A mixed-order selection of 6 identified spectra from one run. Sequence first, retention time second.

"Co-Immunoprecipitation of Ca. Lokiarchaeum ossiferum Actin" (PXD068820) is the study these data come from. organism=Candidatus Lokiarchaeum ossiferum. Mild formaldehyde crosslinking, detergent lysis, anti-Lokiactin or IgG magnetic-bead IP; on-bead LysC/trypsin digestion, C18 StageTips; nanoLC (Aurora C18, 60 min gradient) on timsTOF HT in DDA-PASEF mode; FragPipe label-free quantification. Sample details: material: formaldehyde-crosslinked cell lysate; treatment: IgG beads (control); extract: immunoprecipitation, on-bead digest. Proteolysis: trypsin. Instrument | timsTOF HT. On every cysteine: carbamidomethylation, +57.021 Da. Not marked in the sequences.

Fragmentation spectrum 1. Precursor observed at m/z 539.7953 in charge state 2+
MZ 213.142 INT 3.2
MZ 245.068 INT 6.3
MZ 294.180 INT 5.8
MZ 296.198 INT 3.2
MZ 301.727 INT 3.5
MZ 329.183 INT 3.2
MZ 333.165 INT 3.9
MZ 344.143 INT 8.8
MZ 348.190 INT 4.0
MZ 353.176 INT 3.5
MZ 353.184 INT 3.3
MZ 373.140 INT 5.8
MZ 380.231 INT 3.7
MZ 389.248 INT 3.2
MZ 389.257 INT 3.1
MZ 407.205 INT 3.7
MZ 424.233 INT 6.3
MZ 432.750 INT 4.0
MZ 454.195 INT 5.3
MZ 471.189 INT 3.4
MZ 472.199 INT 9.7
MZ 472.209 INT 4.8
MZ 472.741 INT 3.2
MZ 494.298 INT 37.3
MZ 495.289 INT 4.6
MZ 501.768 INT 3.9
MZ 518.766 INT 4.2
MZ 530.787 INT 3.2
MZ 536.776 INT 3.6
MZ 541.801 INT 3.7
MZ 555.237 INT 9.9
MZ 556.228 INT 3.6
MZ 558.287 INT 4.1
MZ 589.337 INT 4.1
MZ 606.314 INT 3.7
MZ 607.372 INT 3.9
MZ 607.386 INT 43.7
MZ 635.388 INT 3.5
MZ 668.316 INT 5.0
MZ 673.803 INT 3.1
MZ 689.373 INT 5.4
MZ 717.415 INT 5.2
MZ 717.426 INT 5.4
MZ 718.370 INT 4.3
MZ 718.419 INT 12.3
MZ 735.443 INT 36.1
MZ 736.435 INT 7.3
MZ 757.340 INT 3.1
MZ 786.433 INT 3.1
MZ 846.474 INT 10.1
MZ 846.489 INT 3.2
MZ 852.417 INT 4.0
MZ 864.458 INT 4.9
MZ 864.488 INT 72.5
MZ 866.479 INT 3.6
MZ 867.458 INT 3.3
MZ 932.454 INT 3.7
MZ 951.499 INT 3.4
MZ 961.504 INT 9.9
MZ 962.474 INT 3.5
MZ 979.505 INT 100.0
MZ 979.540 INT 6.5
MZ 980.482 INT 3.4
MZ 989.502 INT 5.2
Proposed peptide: VDEQISLFK
Certainty: 99%
Could also be: -
Annotated peaks: 979.505 = y8, 864.488 = y7, 607.386 = y5, 494.298 = y4, 735.443 = y6, 718.419 = y6-NH3, 846.474 = y7-H2O, 961.504 = y8-H2O, 472.199 = b4, 344.143 = b3, 424.233 = y7-NH3^2, 294.180 = y2, 717.426 = y6-H2O, 454.195 = b4-H2O, 348.190 = int(SLF), 432.750 = y7^2, 932.454 = b8, 962.474 = y8-NH3, 329.183 = int(QIS), 530.787 = precursor-H2O^2, 389.257 = y3-H2O
RT (min): 42.3

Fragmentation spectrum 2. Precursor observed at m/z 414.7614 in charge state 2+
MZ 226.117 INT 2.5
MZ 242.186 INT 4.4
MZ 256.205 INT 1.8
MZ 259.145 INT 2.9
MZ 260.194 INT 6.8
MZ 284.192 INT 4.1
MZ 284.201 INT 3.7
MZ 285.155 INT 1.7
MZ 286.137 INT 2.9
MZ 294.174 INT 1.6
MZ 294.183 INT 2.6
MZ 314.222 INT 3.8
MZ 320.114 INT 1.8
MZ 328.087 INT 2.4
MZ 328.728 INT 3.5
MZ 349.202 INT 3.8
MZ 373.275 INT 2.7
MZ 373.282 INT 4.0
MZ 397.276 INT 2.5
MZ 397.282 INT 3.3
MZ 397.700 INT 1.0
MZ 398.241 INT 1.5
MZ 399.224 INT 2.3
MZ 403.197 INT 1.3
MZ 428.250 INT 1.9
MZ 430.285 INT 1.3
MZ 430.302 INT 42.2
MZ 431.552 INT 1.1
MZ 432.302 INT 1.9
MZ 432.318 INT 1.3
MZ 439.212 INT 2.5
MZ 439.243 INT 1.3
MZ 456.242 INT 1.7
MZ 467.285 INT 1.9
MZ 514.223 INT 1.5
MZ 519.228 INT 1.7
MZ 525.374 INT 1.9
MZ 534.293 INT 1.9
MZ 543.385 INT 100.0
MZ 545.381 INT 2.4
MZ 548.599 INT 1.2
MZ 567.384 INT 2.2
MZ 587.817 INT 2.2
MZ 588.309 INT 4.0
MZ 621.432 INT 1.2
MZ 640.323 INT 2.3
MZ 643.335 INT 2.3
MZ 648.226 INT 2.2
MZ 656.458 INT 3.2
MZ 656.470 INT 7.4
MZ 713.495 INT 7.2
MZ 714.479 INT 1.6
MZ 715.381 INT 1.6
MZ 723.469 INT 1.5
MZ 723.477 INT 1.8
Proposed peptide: DGIIGILK
Certainty: 99%
Could also be: -
Annotated peaks: 543.385 = y5, 430.302 = y4, 656.470 = y6, 713.495 = y7, 260.194 = y2, 242.186 = y2-H2O, 373.282 = y3, 397.282 = int(IIGI), 286.137 = b3, 399.224 = b4, 428.250 = a5, 456.242 = b5
RT (min): 48.0

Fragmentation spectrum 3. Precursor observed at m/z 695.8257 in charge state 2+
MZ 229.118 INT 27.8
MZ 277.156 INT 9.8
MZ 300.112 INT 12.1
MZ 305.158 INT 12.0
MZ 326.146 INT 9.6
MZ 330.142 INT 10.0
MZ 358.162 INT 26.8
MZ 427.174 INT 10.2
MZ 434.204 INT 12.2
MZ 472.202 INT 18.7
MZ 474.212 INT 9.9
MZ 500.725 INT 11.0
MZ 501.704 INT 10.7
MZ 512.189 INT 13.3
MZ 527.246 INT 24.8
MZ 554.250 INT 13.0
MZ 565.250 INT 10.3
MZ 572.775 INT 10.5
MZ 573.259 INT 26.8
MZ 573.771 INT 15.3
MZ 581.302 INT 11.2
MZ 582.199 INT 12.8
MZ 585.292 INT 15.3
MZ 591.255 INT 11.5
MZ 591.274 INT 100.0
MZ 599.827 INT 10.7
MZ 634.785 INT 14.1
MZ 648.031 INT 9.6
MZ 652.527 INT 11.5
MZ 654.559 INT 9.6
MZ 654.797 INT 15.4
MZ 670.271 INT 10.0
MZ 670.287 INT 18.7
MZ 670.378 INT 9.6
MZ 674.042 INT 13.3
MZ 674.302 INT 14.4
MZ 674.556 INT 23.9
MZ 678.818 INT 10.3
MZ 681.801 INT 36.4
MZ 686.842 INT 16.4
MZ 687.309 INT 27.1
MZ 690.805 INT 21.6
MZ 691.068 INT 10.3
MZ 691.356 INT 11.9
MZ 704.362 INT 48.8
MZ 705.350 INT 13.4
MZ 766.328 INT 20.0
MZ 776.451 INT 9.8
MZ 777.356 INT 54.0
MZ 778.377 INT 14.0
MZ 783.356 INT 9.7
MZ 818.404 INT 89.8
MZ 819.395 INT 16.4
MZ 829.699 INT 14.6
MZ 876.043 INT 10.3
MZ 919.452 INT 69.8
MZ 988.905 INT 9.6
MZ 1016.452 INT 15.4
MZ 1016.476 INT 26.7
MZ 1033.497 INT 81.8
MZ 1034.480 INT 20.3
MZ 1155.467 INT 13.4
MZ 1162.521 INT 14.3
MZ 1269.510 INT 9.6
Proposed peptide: DLENTNLSAEER
Certainty: 99%
Could also be: -
Annotated peaks: 591.274 = y5, 818.404 = y7, 1033.497 = y9, 919.452 = y8, 704.362 = y6, 229.118 = b2, 687.309 = precursor-NH3^2, 358.162 = b3, 573.259 = b5, 1016.476 = y9-NH3, 472.202 = b4, 1162.521 = y10, 572.775 = y10-H2O^2, 330.142 = int(NTN), 670.271 = b6-NH3, 783.356 = b7-NH3
RT (min): 28.3

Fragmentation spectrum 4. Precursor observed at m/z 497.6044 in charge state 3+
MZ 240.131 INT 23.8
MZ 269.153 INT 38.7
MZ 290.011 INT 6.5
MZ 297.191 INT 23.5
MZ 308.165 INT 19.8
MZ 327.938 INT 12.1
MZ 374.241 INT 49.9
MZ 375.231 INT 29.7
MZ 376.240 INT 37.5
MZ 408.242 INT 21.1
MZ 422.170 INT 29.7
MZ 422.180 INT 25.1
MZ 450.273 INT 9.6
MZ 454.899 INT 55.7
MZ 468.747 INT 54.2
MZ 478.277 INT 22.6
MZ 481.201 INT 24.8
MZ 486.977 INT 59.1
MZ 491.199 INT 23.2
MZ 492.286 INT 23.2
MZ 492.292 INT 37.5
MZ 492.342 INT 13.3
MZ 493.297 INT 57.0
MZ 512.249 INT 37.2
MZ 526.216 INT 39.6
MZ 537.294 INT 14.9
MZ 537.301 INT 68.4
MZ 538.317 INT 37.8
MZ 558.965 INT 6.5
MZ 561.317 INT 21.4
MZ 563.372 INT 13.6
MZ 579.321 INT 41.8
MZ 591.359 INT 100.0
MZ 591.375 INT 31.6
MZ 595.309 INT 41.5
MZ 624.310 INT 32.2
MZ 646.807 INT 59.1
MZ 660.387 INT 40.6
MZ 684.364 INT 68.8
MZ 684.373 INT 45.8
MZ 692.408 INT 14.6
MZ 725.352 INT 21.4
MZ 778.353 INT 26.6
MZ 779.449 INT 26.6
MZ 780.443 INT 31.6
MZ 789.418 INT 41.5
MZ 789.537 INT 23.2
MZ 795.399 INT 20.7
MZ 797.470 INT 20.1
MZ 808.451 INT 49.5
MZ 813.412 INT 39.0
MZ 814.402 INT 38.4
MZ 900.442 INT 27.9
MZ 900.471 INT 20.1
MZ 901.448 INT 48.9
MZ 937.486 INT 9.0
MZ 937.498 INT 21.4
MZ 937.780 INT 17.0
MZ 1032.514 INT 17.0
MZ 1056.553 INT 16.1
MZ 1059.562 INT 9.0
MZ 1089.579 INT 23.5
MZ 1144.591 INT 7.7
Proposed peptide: ALHLGVSEFYVQK
Certainty: 99%
Could also be: -
Annotated peaks: 591.359 = b6, 537.301 = y4, 468.747 = b9-H2O^2, 374.241 = y3, 684.373 = y5, 789.418 = b8-H2O, 660.387 = b7-H2O, 813.412 = y6, 269.153 = y4^2, 492.292 = b5, 900.442 = y7, 795.399 = y6-H2O
RT (min): 43.9

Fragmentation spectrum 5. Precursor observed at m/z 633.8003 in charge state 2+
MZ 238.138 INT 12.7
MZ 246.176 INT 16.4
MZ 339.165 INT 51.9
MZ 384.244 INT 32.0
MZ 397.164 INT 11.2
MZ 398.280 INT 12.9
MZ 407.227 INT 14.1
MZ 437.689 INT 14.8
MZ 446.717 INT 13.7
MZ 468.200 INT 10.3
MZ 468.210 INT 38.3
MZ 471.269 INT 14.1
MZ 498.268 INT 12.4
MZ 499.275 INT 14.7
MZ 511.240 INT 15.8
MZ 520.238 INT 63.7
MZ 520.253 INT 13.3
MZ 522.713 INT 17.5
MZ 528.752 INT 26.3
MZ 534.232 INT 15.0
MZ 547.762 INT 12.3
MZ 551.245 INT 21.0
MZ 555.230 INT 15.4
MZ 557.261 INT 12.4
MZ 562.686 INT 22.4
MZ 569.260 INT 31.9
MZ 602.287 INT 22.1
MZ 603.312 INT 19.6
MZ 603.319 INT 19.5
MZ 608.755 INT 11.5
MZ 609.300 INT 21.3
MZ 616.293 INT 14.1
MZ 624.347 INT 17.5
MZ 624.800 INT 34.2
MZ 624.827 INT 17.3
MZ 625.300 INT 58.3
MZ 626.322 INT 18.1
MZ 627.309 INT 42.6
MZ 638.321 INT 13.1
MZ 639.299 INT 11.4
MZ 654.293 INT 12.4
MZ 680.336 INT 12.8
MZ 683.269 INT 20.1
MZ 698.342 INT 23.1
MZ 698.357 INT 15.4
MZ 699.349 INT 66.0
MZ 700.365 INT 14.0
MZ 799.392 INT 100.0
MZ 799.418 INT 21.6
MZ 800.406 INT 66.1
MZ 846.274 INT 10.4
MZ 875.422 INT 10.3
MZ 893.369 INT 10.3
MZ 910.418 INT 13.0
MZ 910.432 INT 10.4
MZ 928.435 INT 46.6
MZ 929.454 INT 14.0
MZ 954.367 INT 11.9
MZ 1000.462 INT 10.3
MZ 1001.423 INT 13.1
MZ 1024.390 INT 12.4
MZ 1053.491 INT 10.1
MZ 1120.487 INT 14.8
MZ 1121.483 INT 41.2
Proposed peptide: [Gln->pyro-Glu]-QVQETAEDHVK
Certainty: 99%
Could also be: -
Annotated peaks: 799.392 = y7, 520.238 = y9-NH3^2, 339.165 = b3, 928.435 = y8, 627.309 = y5, 468.210 = b4, 624.800 = precursor-H2O^2, 569.260 = b5, 528.752 = y9^2, 698.342 = y6, 609.300 = y5-H2O, 551.245 = b5-H2O, 1120.487 = b10, 680.336 = y6-H2O, 498.268 = y4, 910.432 = y8-H2O
RT (min): 23.0

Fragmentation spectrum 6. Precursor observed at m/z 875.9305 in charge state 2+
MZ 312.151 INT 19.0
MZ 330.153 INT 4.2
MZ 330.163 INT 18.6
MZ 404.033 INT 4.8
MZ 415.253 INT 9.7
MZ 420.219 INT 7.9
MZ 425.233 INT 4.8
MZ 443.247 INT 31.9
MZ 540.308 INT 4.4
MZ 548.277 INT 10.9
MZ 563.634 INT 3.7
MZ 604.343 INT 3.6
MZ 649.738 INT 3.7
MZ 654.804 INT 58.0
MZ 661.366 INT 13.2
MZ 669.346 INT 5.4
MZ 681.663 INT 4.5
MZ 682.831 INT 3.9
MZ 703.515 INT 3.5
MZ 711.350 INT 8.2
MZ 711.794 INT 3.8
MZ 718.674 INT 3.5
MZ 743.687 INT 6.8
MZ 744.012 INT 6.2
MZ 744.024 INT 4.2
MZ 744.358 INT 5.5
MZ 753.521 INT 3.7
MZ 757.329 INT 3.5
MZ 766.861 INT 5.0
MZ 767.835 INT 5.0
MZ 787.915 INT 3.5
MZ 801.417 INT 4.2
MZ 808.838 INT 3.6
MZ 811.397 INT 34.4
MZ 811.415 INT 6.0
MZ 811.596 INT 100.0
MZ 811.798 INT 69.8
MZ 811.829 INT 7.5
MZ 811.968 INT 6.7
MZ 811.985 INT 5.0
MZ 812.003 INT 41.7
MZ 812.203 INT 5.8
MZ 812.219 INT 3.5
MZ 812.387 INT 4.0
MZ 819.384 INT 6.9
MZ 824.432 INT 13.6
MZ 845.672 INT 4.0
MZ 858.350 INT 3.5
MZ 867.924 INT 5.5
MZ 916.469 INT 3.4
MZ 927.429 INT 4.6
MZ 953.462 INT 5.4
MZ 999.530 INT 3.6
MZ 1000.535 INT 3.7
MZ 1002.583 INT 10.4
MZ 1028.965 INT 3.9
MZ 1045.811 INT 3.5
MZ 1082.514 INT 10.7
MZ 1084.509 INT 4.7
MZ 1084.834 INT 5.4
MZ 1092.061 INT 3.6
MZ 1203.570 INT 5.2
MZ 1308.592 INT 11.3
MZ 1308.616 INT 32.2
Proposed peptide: ISELPEEEYIQSGTR
Certainty: 99%
Could also be: -
Annotated peaks: 654.804 = y11^2, 1308.616 = y11, 443.247 = b4, 312.151 = b3-H2O, 330.163 = b3, 824.432 = y7, 661.366 = y6, 548.277 = y5, 1082.514 = y9, 415.253 = a4, 711.350 = y12^2, 420.219 = y4, 819.384 = y14^2, 953.462 = y8, 669.346 = b6, 1203.570 = b10, 766.861 = y13-H2O^2, 425.233 = b4-H2O, 927.429 = b8, 540.308 = b5
RT (min): 40.3